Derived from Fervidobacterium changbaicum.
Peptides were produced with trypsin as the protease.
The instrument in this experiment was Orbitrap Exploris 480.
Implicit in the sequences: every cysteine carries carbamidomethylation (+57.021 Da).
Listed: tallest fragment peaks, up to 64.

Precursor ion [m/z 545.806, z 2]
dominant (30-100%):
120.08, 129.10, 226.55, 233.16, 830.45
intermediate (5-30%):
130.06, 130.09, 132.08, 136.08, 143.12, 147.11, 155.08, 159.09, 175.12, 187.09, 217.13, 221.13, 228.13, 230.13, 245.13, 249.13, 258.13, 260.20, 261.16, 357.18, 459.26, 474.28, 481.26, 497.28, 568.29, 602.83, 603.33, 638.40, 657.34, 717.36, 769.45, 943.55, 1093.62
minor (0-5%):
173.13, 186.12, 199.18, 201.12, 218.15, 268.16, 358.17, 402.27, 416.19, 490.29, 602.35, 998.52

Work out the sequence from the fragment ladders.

Taking the precursor at m/z 545.806 with its charge of 2+, we get a neutral mass of 1089.597 Da.

The y-ion series, read from the C-terminus, with a start of 19.018 (water plus a proton):
y1 175.12: +156.10 = R
y3 474.28: +299.16 = a gap that could be L/I + W
y4 603.33: +129.05 = E
y5 717.36: +114.03 = N
y6 830.45: +113.09 = L/I
y7 943.55: +113.10 = L/I
From the end of the y ladder to the whole peptide (MH+): 147.05 = F

The steps fix FLLNE[299.16 Da]R, where a mass stands for residues that they leave open. Any L could be I.

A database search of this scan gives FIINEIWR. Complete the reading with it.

- IW: calculated 299.163, observed 299.16
Total: 1089.597 Da calculated, 1089.597 Da from the precursor.

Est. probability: 99%
Assigned peaks:
mz,ion
175.12,y1
474.28,y3
603.33,y4
717.36,y5
830.45,y6
943.55,y7
261.16,b2
233.16,a2
228.13,int IN
357.18,int INE
120.08,imm F
159.09,imm W